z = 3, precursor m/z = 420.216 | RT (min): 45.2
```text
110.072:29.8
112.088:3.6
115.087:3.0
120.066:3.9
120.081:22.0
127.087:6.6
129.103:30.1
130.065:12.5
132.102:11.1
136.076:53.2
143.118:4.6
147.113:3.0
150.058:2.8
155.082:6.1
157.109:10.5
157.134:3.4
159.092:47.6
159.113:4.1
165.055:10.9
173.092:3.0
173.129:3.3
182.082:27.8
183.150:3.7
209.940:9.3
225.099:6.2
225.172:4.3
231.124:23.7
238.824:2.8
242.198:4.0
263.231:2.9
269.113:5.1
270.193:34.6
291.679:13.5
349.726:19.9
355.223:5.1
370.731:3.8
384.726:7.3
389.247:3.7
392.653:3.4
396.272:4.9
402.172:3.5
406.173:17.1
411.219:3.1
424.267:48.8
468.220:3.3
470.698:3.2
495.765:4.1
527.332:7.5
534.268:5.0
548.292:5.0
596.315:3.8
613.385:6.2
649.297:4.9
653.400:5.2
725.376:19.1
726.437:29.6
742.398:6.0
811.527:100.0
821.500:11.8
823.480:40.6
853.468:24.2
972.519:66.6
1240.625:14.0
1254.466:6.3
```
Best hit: RLPGWDKHSY
Confidence: confident
Chemical formula: C58H83N17O15 | Monoisotopic mass: 1257.6255 Da | Intensity explained: 47% | Neutral mass: 1257.626 Da
Peak assignments:
y1	182.082
y2	269.113
y3	406.173
y4	534.268
y5	649.297
b2	270.193
b4	424.267
b6	725.376
b7	853.468
b8++	495.765
b2-NH3++	127.087
b8-H2O	972.519
a2	242.198
a4	396.272
int PG	155.082
int HS	225.099
int DKHS	468.220
imm. H	110.072
imm. R-NH3	112.088
imm. Y	136.076
imm. W	159.092

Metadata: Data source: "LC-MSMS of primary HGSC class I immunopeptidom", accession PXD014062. The biological material was derived from Homo sapiens. The samples were not digested with a protease. Data acquired on Q Exactive HF.